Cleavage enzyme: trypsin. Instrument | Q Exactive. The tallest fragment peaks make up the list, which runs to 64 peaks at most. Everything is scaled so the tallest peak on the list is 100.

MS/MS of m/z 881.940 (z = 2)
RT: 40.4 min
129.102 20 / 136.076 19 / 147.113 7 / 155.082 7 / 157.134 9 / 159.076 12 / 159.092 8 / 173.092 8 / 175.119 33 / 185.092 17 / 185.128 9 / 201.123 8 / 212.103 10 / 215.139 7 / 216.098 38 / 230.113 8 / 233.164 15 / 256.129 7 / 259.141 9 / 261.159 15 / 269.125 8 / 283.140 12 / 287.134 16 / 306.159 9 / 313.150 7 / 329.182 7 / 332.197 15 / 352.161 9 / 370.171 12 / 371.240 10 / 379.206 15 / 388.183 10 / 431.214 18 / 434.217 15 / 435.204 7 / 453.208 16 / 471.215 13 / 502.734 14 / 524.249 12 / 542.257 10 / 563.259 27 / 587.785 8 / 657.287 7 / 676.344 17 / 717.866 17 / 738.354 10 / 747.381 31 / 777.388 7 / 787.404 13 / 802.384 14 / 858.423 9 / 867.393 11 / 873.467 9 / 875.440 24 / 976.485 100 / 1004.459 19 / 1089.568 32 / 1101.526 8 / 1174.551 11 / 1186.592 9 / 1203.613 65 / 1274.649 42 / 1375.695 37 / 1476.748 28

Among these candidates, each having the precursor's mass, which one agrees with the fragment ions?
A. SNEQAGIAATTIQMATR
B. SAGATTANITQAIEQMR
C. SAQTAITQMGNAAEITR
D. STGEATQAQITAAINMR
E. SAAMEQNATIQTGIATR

B

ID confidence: 99%
Fragment ions: 976.485: y8; 1203.613: y10; 1274.649: y11; 216.098: b3; 1375.695: y12; 175.119: y1; 1089.568: y9; 747.381: y6; 1476.748: y13; 563.259: y4; 875.440: y7; 676.344: y5; 287.134: b4; 434.217: y3; 471.215: b6-H2O; 159.076: b2; 370.171: b5-H2O; 212.103: internal TQ-H2O; 388.183: b5; 542.257: b7-H2O; 259.141: a4; 1186.592: y10-NH3; 185.128: internal AI; 306.159: y2; 157.134: internal AI-CO; 230.113: internal TQ; 269.125: b4-H2O; 173.092: internal AT; 657.287: b8-NH3; 215.139: internal IT; 155.082: internal AT-H2O; 329.182: internal NIT